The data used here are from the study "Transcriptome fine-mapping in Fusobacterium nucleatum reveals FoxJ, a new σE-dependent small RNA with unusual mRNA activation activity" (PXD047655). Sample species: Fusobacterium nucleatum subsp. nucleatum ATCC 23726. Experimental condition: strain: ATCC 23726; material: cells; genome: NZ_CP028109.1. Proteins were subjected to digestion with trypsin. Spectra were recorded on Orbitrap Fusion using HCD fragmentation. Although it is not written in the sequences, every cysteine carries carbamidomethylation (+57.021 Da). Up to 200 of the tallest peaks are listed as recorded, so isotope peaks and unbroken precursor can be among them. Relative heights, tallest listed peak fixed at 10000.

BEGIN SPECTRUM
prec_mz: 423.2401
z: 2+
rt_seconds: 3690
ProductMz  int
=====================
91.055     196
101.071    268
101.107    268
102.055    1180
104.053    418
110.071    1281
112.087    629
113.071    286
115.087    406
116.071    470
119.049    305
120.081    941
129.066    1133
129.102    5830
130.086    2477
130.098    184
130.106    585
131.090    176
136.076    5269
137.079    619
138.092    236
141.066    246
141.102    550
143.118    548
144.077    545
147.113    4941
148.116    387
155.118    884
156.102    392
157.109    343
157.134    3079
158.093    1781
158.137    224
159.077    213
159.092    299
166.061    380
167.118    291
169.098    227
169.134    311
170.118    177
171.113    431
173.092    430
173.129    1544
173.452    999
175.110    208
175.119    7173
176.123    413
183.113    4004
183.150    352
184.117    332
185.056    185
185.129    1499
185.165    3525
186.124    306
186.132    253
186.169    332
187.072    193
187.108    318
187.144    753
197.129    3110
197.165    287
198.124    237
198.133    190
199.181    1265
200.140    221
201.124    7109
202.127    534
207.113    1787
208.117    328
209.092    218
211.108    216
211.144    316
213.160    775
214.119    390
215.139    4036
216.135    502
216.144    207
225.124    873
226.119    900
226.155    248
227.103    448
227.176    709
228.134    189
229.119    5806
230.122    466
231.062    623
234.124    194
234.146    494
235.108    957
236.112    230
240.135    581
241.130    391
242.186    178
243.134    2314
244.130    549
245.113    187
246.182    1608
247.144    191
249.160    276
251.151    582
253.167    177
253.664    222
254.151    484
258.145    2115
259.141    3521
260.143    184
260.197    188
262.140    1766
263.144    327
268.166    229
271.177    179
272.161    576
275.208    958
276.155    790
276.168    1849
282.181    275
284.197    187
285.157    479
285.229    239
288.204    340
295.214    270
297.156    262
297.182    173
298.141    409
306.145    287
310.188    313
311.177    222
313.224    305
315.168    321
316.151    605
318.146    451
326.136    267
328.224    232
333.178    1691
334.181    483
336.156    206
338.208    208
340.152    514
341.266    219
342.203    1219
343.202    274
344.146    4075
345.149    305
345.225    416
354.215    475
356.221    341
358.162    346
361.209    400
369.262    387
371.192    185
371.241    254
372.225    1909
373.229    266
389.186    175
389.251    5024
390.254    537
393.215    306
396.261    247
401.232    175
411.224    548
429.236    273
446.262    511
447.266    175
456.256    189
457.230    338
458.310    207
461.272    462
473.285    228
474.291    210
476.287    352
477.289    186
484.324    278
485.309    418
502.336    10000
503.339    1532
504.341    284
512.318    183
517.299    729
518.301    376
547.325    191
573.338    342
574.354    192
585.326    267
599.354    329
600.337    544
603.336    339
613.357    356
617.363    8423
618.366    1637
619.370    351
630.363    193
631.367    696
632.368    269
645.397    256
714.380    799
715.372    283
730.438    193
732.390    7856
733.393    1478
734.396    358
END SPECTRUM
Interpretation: LDDILTR (prob. 99%)
Modifications: none
Molecular formula: C36H64N10O13
Monoisotopic mass: 844.4654 Da
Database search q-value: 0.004
Protein: DAK2 domain fusion protein YloV (degV, D5REZ9)
Position in protein: 703-709
Taxon: Fusobacterium nucleatum
Residues the ladder does not order: none
Assignments:
immonium R-NH3: 112.087
y1-H2O: 157.109
y1-NH3: 158.093
y1: 175.119
y1+i: 176.123
internal LT-CO: 187.144
internal LT-H2O: 197.129
internal LT-H2O+i: 198.133
internal IL-CO: 199.181
a2: 201.124
a2+i: 202.127
b2-H2O: 211.108
internal LT: 215.139
internal LT+i: 216.144
internal IL: 227.176
b2: 229.119
b2+i: 230.122
internal DD: 231.062
y2-NH3: 259.141
y2-NH3+i: 260.143
y2: 276.168
a3: 316.151
b3-H2O: 326.136
internal ILT: 328.224
internal DIL: 342.203
b3: 344.146
b3+i: 345.149
y3-H2O: 371.241
y3-NH3: 372.225
y3-NH3+i: 373.229
y3: 389.251
y3+i: 390.254
a4: 429.236
b4: 457.230
y4-H2O: 484.324
y4-NH3: 485.309
y4: 502.336
y4+i: 503.339
y4+2i: 504.341
y5-H2O: 599.354
y5-NH3: 600.337
y5: 617.363
y5+i: 618.366
y5+2i: 619.370
y6-H2O: 714.380
y6: 732.390
y6+i: 733.393
y6+2i: 734.396